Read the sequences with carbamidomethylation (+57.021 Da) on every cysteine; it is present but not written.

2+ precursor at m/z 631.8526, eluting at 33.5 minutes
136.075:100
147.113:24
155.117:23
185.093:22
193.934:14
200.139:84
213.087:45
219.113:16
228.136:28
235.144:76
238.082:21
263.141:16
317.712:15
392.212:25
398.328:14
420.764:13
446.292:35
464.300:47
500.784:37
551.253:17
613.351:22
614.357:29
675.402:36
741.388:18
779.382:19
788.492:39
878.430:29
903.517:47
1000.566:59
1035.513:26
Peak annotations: {"147.113": "y1", "675.402": "y6", "788.492": "y7", "903.517": "y8", "1000.566": "y9", "500.784": "y9^2", "263.141": "b2", "235.144": "a2", "185.093": "int. PD-CO", "200.139": "int. NI-CO", "213.087": "int. PD", "228.136": "int. NI", "136.075": "imm. Y"}
Interpretation: YVPDISTNIIK - 99%
Modified residues: none; Monoisotopic mass: 1261.6918 Da; Precursor error: -0.9 ppm; Intensity explained: 61%; Bonds covered: 5 of 10; Precursor neutral mass: 1261.691 Da; Residues whose order the peaks leave open: Y1-V2, S6-I10

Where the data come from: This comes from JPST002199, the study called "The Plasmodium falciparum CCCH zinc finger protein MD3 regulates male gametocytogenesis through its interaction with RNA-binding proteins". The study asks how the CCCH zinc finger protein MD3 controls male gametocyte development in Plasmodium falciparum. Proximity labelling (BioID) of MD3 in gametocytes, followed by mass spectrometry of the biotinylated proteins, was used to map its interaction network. Sample conditions: organism: Plasmodium falciparum. Proteins were subjected to digestion with trypsin. The experiment used HCD for fragmentation.